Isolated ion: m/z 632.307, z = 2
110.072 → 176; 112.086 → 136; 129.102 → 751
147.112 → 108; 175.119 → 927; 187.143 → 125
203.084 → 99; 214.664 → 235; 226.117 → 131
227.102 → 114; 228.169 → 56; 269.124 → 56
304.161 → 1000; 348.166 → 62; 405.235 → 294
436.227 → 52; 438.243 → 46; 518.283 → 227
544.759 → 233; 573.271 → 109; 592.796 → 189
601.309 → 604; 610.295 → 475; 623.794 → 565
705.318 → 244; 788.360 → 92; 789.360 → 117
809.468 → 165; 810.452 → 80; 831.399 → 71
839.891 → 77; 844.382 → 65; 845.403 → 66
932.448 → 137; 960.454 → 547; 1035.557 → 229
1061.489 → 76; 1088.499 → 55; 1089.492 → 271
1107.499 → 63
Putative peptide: TGPFRGSQEER (prob. 0.90)
Modifications: none
Formula: C52H82N18O19
Calculated monoisotopic mass: 1262.6004 Da
Matched intensity: 45%
Bond coverage: 3 of 10
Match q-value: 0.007
From protein: RNA binding motif protein 6 (Rbm6, S4R1W5)
Residues: 11-21
Taxon: Mus musculus
Measured neutral mass: 1262.599 Da
Marked peaks:
175.119 → y1
304.161 → y2
705.318 → y6
960.454 → b9
1089.492 → b10
844.382 → y7-NH3
1088.499 → y9-NH3
544.759 → y9-NH3^2+
573.271 → y10-NH3^2+
623.794 → p-NH3^2+
112.086 → R-NH3 immonium

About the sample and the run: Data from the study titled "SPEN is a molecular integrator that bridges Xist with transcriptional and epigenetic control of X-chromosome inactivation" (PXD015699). Source species: Mus musculus. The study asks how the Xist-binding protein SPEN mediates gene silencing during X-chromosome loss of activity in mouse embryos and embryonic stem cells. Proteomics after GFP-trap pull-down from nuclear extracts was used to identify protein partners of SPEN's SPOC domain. The sample: material: nuclear extract; extract: GFP-trap immunoprecipitate. Digestion of the proteins employed trypsin. The spectra come from Q Exactive HF-X, and fragmentation was by HCD.